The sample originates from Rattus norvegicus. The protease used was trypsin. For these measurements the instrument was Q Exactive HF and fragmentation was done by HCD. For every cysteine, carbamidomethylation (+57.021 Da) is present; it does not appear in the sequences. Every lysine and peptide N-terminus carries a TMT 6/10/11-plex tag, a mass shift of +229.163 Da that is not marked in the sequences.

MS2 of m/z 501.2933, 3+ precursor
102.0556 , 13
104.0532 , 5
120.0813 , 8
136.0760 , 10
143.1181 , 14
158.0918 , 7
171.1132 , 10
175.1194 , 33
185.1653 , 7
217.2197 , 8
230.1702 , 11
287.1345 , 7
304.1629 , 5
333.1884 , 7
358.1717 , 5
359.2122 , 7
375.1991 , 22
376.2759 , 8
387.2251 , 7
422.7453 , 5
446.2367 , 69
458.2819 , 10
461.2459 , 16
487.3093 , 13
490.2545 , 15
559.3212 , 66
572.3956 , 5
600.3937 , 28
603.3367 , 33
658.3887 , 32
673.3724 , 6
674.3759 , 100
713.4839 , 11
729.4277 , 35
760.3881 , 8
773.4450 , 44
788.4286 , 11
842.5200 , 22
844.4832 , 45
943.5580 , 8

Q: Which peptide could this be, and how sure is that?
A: EMLAVAVLAAER
Estimated confidence: 99%
Other candidates: none

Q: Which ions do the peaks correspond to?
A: 175.1194 y1 +R; 304.1629 y2 +E; 375.1991 y3 +A; 446.2367 y4 +A; 559.3212 y5 +L; 658.3887 y6 +V; 729.4277 y7 +A; 359.2122 b1 +E; 490.2545 b2 +M; 603.3367 b3 +L; 674.3759 b4 +A; 773.4450 b5 +V; 844.4832 b6 +A; 943.5580 b7 +V; 158.0918 y1-NH3; 287.1345 y2-NH3; 358.1717 y3-NH3; 143.1181 internal AV-CO; 171.1132 internal AV; 102.0556 Imm-E; 104.0532 Imm-M; 230.1702 intact tag